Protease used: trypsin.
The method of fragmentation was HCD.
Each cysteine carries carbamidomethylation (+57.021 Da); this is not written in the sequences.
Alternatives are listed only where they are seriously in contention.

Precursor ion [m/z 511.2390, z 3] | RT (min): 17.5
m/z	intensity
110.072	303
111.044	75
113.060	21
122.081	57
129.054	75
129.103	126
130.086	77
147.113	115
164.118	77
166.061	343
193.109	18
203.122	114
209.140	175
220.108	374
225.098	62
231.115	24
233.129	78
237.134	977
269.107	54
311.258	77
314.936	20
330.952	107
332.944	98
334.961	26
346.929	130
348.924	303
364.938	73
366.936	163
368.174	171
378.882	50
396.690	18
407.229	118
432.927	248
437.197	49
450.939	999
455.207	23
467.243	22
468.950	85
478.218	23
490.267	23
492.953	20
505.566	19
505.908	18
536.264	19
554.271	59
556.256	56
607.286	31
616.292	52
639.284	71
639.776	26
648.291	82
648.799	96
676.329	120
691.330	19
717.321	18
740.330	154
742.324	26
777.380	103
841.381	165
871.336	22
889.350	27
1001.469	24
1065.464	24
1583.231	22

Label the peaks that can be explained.
110.07 is immonium H, 129.10 is y1-H2O, 130.09 is y1-NH3, 147.11 is y1, 209.14 is a2, 237.13 is b2, 368.17 is b3, 396.69 is b7++, 407.23 is y3, 455.21 is internal-HMVS, 467.24 is b4, 478.22 is y12+++, 490.27 is y4-CH4SO, 505.57 is parent-NH3+++, 536.26 is b5-H2O, 554.27 is b5, 616.29 is y11-CH4SO++, 639.28 is y11-H2O++, 639.78 is y11-NH3++, 648.29 is y11++, 676.33 is y6-CH4SO, 691.33 is b6, 740.33 is y6, 777.38 is y7-CH4SO, 841.38 is y7, 1001.47 is y9-CH4SO, 1065.46 is y9

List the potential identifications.
VHMVSHTGEM[Oxidation]PYK
Confidence: high, 99%
Runners-up: nothing close